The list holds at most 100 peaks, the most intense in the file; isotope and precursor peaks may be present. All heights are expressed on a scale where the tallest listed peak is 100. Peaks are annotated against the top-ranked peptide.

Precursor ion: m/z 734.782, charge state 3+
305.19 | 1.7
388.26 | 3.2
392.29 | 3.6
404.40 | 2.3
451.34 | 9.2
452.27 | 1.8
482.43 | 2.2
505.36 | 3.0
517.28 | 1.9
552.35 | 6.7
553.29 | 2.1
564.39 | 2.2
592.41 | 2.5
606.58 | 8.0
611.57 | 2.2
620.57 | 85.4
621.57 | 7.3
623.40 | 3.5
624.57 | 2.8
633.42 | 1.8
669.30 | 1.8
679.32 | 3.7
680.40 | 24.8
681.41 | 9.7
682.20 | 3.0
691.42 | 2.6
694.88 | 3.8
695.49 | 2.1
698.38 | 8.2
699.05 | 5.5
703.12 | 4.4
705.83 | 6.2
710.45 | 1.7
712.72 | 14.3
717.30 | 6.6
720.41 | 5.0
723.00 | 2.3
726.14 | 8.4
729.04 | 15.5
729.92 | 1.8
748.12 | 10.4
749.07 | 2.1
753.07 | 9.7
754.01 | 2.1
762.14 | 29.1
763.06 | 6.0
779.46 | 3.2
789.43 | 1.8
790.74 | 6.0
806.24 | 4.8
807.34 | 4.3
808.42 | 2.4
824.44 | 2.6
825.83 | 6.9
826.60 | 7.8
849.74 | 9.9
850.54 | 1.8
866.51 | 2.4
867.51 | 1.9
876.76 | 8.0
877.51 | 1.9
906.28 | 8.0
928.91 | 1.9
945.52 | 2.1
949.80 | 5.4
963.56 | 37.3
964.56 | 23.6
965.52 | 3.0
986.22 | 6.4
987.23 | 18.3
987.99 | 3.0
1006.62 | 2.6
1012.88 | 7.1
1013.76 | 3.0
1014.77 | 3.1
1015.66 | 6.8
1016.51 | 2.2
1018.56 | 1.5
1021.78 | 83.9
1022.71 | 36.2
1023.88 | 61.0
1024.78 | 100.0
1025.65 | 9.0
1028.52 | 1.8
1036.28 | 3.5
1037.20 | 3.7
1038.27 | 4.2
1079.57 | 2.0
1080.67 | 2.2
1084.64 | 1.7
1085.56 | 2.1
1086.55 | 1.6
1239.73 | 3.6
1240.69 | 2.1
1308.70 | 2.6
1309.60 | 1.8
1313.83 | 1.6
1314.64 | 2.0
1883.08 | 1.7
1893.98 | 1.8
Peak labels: y1 +K(tmtpro) = 451.34, y2 +T = 552.35, y3 +A = 623.40, y4 +G = 680.40, y5 +V = 779.46, y6 +S = 866.51, y7 +P = 963.56, y7++ = 482.43, y8++ +K(tmtpro) = 698.38, y10++ +SQ = 806.24, y11++ +S = 849.74, y12++ +L = 906.28, b1 +(tmtpro)-S = 392.29, b2 +L = 505.36, b3 +S = 592.41, b4 +S = 679.32, b6 +QK(tmtpro) = 1239.73, b6++ = 620.57, b8++ +PS = 712.72, b9++ +V = 762.14, b10++ +G = 790.74, b12++ +AT = 876.76, y7-H2O = 945.52, b9-H2O++ = 753.07, a3 = 564.39, precursor-H2O+++ = 729.04, y1 M+1 = 452.27, y2 M+1 = 553.29, y4 M+1 = 681.41, y7 M+1 = 964.56, b6 M+1 = 1240.69
Sequence: (tmtpro)-SLSSQK(tmtpro)PSVGATK(tmtpro) (confidence 99%)
Monoisotopic mass: 2201.3201 Da | Explained intensity: 40% | Cleavages seen: 12 of 12 | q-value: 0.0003 | Observed mass: 2201.324 Da | Residues the ladder does not order: none

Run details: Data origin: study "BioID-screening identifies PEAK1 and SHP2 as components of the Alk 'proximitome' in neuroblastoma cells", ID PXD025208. Source organism: Homo sapiens. Experimental condition: strain: neuroblastoma cell line expressing inducible ALK-BirA*; material: cells; extract: streptavidin pull-down of biotinylated proteins. The sample was digested using trypsin. Fragmentation: CID; instrument: Orbitrap Fusion Lumos. Fragment masses are of low resolution, good to about 0.5 m/z.